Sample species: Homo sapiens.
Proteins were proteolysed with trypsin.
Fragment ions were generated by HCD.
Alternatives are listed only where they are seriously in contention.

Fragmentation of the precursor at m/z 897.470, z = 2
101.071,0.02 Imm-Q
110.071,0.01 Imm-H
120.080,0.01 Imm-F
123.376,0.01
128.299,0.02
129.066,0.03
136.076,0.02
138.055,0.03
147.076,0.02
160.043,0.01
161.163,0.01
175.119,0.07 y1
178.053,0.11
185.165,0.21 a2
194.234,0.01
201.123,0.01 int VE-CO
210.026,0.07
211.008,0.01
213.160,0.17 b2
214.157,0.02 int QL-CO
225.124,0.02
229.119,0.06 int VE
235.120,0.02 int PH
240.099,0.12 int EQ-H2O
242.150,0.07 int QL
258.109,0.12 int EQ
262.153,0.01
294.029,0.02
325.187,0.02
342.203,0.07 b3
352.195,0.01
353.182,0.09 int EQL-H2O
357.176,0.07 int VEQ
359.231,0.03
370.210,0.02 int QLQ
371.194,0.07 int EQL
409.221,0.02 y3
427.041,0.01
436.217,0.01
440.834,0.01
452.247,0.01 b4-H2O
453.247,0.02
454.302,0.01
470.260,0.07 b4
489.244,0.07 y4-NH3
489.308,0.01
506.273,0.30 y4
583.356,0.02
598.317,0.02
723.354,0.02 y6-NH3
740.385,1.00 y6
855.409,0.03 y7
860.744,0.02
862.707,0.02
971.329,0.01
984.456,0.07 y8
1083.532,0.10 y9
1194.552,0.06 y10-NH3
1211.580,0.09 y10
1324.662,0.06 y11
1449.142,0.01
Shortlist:
#1 LVEQLQVEDPHPSFR | 90%
Theoretical neutral mass: 1792.9108 Da
Matched intensity: 82%
Bond coverage: 11 of 14
Source protein: Dynein axonemal heavy chain 2 (DNAH2, Q9P225)
Protein positions: 3909-3923
Organism: Homo sapiens
Stretches of unproven order: L1-V2, P10-H11, S13-F14